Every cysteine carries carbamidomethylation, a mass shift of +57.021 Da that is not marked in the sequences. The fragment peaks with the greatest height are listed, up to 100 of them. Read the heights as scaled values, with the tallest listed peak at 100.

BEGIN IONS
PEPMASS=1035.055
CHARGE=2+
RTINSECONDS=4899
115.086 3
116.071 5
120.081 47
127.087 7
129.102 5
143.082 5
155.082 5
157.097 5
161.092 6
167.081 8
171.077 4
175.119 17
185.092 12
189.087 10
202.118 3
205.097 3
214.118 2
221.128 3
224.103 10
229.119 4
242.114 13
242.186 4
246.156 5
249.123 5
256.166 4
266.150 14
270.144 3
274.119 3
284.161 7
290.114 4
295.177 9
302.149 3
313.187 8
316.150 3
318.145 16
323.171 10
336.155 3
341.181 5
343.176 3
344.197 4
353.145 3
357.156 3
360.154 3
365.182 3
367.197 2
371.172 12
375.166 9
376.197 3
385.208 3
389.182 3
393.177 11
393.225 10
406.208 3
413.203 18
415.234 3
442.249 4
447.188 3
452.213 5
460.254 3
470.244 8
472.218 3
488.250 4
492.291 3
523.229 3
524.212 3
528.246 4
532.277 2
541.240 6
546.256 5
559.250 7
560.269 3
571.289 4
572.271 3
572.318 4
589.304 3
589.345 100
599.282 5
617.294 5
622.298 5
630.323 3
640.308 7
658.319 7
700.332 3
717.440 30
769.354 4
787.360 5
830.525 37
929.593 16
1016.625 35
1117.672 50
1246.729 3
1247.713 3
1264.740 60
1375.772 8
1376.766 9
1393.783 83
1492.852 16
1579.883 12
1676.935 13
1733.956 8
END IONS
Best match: STFGPSVEFTSVLKPVFAR 99%
Modifications: none
From protein: Myomesin-3 (MYOM3, Q5VTT5)
Location: 265-283
Taxon: Homo sapiens
Precursor neutral mass: 2068.095 Da
Stretches of unproven order: S1-T2
Assignments: 120.081 is immonium F, 127.087 is GP-CO internal, 155.082 is GP internal, 157.097 is PS-CO internal, 161.092 is a2, 167.081 is PS-H2O internal, 171.077 is b2-H2O, 175.119 is y1, 185.092 is PS internal, 189.087 is b2, 205.097 is FG internal, 221.128 is TF-CO internal, 224.103 is GPS-H2O internal, 229.119 is VE internal, 242.114 is GPS internal, 242.186 is LK internal, 246.156 is y2, 249.123 is TF internal, 266.150 is PSV-H2O internal, 284.161 is PSV internal, 302.149 is FGP internal, 316.150 is SVE internal, 318.145 is b3-H2O, 336.155 is b3, 341.181 is GPSV internal, 344.197 is PVF internal, 365.182 is a4, 375.166 is b4-H2O, 376.197 is y3-NH3, 389.182 is FGPS internal, 393.177 is b4, 393.225 is y3, 413.203 is PSVE internal, 415.234 is PVFA internal, 472.218 is b5-H2O, 492.291 is y4, 559.250 is b6-H2O, 560.269 is PSVEF internal, 572.318 is y5-NH3, 589.345 is y5, 658.319 is b7-H2O, 717.440 is y6, 787.360 is b8-H2O, 830.525 is y7, 929.593 is y8, 1016.625 is y9, 1117.672 is y10, 1246.729 is y11-H2O, 1247.713 is y11-NH3, 1264.740 is y11, 1375.772 is y12-H2O, 1376.766 is y12-NH3, 1393.783 is y12, 1492.852 is y13, 1579.883 is y14, 1676.935 is y15, 1733.956 is y16

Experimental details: Material from Homo sapiens was analysed. Conditions of this sample: clinical group: histologically normal; time: adult; material: heart; extract: basic reversed-phase peptide fractionation; method: basic reversed-phase fractionation, LTQ Orbitrap Elite; fraction: 07. Protein cleavage by trypsin. The data were collected using HCD fragmentation.